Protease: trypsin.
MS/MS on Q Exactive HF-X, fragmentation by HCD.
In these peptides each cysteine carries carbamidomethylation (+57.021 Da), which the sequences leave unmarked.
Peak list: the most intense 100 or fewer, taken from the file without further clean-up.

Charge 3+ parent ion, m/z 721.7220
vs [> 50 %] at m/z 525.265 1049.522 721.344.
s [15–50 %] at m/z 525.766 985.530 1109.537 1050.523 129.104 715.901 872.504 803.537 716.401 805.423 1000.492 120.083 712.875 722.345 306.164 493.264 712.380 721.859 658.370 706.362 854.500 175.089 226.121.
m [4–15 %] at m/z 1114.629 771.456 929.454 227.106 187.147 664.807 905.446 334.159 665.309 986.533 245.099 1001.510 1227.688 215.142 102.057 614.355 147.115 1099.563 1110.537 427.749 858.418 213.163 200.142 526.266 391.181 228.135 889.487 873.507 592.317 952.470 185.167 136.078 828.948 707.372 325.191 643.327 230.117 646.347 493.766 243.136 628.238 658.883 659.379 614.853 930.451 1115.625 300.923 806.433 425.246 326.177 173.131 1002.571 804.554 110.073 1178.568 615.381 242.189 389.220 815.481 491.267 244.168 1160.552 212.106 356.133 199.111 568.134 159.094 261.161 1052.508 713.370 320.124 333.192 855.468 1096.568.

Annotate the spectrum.
147.12 is y1 +K | 491.27 is y4 +GTW | 592.32 is y5 +T | 706.36 is y6 +N | 952.47 is y8 +M[Oxidation]V | 1049.52 is y9 +P | 525.27 is y9++ | 1178.57 is y10 +E | 242.19 is b2 +LK | 658.37 is b6 | 771.46 is b7 +I | 872.50 is b8 +T | 1114.63 is b10 +IE | 129.10 is y1-H2O | 985.53 is y9-CH4SO | 493.26 is y9-CH4SO++ | 1160.55 is y10-H2O | 854.50 is b8-H2O | 855.47 is b8-NH3 | 427.75 is b8-H2O++ | 102.06 is imm E | 159.09 is imm W | 493.77 is y9-CH4SO++ M+1 | 525.77 is y9++ M+1 | 526.27 is y9++ M+2 | 659.38 is b6 M+1 | 707.37 is y6 M+1 | 873.51 is b8 M+1 | 986.53 is y9-CH4SO M+1 | 1050.52 is y9 M+1 | 1115.63 is b10 M+1

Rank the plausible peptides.
LKEGMVITIEPM[Oxidation]VNTGTWK (99%)
Probably co-isolated: FWGFGSDGTVGANK [z=2] - 261.16 is y2 | 334.16 is b2 | 389.22 is y4 | 391.18 is b3 | 905.45 is y10 | 1052.51 is y11 | 1109.54 is y12